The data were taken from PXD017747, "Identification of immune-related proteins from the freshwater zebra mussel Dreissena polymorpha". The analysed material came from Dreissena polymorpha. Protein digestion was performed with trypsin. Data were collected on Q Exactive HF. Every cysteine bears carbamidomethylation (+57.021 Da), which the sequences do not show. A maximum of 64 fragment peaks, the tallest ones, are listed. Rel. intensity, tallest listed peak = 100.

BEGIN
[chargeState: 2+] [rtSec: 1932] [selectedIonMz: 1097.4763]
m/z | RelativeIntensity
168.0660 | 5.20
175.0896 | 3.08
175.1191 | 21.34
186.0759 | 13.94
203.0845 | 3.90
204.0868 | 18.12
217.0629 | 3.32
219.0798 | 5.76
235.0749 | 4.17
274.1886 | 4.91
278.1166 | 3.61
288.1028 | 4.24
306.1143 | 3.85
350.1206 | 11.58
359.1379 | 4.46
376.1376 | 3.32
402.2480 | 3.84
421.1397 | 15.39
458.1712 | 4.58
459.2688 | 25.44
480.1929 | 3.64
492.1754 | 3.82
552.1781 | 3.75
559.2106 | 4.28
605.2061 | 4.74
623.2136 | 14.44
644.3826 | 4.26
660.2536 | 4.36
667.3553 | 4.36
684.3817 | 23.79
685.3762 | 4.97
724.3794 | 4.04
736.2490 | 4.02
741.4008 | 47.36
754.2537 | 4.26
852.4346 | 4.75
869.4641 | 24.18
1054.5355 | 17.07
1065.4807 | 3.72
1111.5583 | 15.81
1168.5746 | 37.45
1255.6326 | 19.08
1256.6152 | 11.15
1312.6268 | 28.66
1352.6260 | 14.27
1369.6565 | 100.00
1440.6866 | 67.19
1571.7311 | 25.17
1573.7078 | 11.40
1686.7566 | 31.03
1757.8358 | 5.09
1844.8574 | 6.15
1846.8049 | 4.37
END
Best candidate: MAM(ox)SADMAGGSGGGQQGPQGQVR
Est. probability: 0.70
Other candidates: M(ox)AMSADMAGGSGGGQQGPQGQVR [0.30]
From protein: Uncharacterized protein (DPMN_108715, A0A9D4K9F4)
Position in protein: 729-751
Measured neutral mass: 2192.938 Da
Fragment assignments (first sequence):
175.09 a2
175.12 y1
203.08 b2
217.06 internal M(ox)S-H2O
219.08 internal AM(ox)
235.07 internal M(ox)S
274.19 y2
288.10 internal AM(ox)S-H2O
306.11 internal AM(ox)S
350.12 b3
402.25 y3
421.14 internal M(ox)SAD
459.27 y4
605.21 b6-H2O
623.21 b6
667.36 y6-NH3
684.38 y6
724.38 y7-NH3
736.25 b7-H2O
741.40 y7
754.25 b7
852.43 y8-NH3
869.46 y8
1054.54 y10
1065.48 precursor-CH4SO^2
1111.56 y11
1168.57 y12
1255.63 y13
1312.63 y14
1352.63 y15-NH3
1369.66 y15
1440.69 y16
1571.73 y17
1686.76 y18
1844.86 y20